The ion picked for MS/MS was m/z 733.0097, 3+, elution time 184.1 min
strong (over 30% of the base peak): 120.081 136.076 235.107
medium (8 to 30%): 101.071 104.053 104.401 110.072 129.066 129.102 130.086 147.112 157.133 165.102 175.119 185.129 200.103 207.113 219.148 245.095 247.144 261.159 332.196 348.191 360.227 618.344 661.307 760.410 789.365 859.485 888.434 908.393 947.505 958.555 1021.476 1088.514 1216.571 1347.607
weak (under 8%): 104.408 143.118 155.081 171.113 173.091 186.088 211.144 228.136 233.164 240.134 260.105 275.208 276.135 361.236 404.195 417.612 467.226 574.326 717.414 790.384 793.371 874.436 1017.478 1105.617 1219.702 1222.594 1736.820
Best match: YALAMTAQMQAEVQGHYER - 0.99
Matched intensity: 38%
Bonds covered: 11 of 18
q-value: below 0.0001
Source protein: Isoleucine--tRNA ligase (ileS, Q7WKD5)
Organism: Bordetella bronchiseptica
Neutral mass: 2196.007 Da
Order not shown by the fragments: Y1-A2, A4-Q8, G15-H16, Y17-E18
Explained peaks: imm. Q (101.071), imm. M (104.053), imm. H (110.072), imm. Y (136.076), y1 (175.119), a2 (207.113), b2 (235.107), b3 (348.191), y3 (467.226), y5 (661.307), y6 (789.365), y7 (888.434), y8 (1017.478), y9 (1088.514), y10 (1216.571), y11 (1347.607)

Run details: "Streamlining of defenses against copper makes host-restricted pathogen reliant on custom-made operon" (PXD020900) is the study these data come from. Taxon: Bordetella bronchiseptica. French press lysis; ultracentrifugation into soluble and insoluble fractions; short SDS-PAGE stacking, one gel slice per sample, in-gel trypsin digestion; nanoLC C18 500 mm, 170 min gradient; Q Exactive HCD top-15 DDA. Conditions of this sample: material: cells; medium: Stainer-Scholte medium. The protein sample was treated with trypsin for digestion. Data were collected on Q Exactive.